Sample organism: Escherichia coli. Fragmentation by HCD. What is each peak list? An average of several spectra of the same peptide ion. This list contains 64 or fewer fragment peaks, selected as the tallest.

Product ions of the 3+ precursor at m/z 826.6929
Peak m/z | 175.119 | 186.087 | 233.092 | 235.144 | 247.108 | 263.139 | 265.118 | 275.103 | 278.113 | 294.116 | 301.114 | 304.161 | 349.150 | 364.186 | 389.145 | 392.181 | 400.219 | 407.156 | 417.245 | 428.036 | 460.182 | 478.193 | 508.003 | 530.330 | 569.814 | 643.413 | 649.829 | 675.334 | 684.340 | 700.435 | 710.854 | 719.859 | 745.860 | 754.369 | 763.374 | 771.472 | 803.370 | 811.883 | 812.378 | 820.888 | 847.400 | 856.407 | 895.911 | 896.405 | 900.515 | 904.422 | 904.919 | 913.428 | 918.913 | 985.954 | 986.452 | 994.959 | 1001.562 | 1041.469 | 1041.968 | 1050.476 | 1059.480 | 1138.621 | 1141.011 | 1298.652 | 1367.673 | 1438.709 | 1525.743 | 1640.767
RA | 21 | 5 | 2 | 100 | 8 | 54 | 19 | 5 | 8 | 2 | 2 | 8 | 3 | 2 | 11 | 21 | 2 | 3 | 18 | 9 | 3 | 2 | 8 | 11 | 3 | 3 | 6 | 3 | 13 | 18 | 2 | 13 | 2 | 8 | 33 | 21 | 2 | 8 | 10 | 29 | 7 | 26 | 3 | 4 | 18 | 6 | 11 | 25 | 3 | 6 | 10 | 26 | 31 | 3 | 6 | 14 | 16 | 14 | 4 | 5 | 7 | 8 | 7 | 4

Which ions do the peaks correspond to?
175.119 [y1 +R] | 304.161 [y2 +E] | 417.245 [y3 +L] | 530.330 [y4 +I] | 643.413 [y5 +L] | 700.435 [y6 +G] | 771.472 [y7 +A] | 900.515 [y8 +E] | 1001.562 [y9 +T] | 1138.621 [y10 +H] | 569.814 [y10^2] | 1298.652 [y11 +C[Carbamidomethyl]] | 649.829 [y11^2] | 263.139 [b2 +VY] | 392.181 [b3 +E] | 400.219 [y3-NH3] | 1367.673 [y12-H3PO4] | 684.340 [y12-H3PO4^2] | 1438.709 [y13-H3PO4] | 719.859 [y13-H3PO4^2] | 1525.743 [y14-H3PO4] | 763.374 [y14-H3PO4^2] | 1640.767 [y15-H3PO4] | 820.888 [y15-H3PO4^2] | 856.407 [y16-H3PO4^2] | 913.428 [y17-H3PO4^2] | 994.959 [y18-H3PO4^2] | 1059.480 [y19-H3PO4^2] | 1141.011 [y20-H3PO4^2] | 235.144 [a2] | 364.186 [a3] | 186.087 [int(NA)] | 278.113 [int(YN)] | 301.114 [int(NAD)] | 349.150 [int(YNA)] | 389.145 [int(EYN-H2O)] | 407.156 [int(EYN)] | 478.193 [int(EYNA)]

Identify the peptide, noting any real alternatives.
- VYEYNADSAS[Phospho]C[Carbamidomethyl]HTEAGLILER 95%